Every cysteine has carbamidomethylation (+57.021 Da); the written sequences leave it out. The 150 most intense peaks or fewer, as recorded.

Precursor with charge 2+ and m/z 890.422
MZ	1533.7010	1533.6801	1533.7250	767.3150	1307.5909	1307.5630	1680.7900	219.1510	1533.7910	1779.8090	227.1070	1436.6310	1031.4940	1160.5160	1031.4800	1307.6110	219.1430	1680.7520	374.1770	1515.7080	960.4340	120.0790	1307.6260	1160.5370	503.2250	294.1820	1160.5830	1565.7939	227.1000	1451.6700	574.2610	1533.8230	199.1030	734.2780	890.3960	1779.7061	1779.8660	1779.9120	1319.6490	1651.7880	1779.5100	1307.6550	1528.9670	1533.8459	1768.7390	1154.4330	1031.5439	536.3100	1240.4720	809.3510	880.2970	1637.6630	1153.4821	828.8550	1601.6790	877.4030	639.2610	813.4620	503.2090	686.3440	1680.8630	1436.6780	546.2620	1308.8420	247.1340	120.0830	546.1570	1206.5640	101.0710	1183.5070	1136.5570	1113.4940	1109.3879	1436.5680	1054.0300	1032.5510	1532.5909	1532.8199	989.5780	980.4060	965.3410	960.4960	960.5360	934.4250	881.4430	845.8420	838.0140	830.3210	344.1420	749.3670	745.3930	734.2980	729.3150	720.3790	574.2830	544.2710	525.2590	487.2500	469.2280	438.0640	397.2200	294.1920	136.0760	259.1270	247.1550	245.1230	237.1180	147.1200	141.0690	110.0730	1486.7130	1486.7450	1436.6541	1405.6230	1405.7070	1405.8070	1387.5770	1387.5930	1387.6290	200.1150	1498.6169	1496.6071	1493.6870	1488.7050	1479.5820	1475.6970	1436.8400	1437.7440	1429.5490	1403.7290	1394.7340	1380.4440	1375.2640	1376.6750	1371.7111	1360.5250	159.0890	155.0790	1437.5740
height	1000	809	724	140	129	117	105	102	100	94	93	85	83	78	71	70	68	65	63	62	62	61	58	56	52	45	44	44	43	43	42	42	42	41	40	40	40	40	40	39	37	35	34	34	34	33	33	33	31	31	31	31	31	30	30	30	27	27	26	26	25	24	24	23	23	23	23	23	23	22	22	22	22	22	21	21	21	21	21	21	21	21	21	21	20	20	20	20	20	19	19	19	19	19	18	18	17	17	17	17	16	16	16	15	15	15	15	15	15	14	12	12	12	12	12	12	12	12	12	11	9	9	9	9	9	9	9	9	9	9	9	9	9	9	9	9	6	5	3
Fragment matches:
294.1820: y2 +FK
536.3100: y4 +EL
960.4340: y7 +CYT
1031.4800: y8 +A
1160.5370: y9 +E
1307.5909: y10 +F
1436.6310: y11 +E
1533.7010: y12 +P
1680.7520: y13 +F
980.4060: b8
1515.7080: y12-H2O
219.1510: a2
1779.8090: precursor
503.2090: internal-PEFE
734.2780: internal-PEFEAC
120.0790: immonium F
136.0760: immonium Y
Call: VFPEFEACYTELFK 0.99
Explained intensity: 29%
Cleavages seen: 10 of 13
Order not fixed by the main ion series: Y9-T10, E11-L12, F13-K14

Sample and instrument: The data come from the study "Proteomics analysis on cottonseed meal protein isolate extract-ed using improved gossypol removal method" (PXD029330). Material from Gossypium hirsutum was analysed. The sample: material: cottonseed meal protein isolate; treatment: gossypol removal (phosphoric acid in ethanol). The peptides result from digestion with trypsin. The peptides were measured on TripleTOF 6600.